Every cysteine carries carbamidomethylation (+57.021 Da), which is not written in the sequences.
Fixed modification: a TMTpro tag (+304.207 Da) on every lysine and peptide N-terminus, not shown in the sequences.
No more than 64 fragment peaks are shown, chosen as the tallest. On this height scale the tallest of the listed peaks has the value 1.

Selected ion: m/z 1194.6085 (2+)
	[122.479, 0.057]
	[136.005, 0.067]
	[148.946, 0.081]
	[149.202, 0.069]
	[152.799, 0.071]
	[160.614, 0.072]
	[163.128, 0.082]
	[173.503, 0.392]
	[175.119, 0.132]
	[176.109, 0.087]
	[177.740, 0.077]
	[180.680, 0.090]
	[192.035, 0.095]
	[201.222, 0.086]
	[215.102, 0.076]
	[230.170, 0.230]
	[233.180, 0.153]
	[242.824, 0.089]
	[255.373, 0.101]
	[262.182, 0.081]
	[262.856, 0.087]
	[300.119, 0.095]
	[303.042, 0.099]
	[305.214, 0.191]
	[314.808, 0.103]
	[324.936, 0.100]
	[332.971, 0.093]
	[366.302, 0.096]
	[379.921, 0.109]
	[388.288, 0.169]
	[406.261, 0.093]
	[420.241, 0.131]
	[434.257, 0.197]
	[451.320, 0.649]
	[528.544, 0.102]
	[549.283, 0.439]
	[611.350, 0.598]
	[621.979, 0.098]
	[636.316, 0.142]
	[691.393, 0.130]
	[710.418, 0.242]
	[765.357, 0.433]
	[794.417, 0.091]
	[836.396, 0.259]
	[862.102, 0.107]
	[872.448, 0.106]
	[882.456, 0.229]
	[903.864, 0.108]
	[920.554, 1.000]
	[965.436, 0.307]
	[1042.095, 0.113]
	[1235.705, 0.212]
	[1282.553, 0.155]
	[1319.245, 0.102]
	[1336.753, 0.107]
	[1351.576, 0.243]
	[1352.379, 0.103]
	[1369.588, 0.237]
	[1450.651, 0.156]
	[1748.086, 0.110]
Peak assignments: tag ion at 305.214, a1 at 406.261, b1 at 434.257, y1 at 451.320, b2 at 549.283, y2 at 611.350, b3 at 636.316, y3 at 710.418, b4 at 765.357, b5 at 836.396, y5 at 920.554, b6 at 965.436, y8 at 1235.705, b9 at 1282.553, y9 at 1336.753, b10-H2O at 1351.576, b10 at 1369.588, b11-H2O at 1450.651
Peptide: EDSEAESTESVPLVCK
Confidence: 0.99
Elemental formula: C88[13C]14H168N20[15N]4O38S | Monoisotopic mass: 2387.2023 Da | Matched intensity: 55% | Bonds covered: 14 of 15 | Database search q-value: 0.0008 | Protein: Metabotropic glycine receptor (Gpr158, D4A6L0) | Position in protein: 863-878 | Species: Rattus norvegicus

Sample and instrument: The biological source of the sample is Rattus norvegicus. Experimental condition: material: whole brain. Cleavage enzyme: trypsin. Spectra from Orbitrap Fusion, fragmentation method HCD.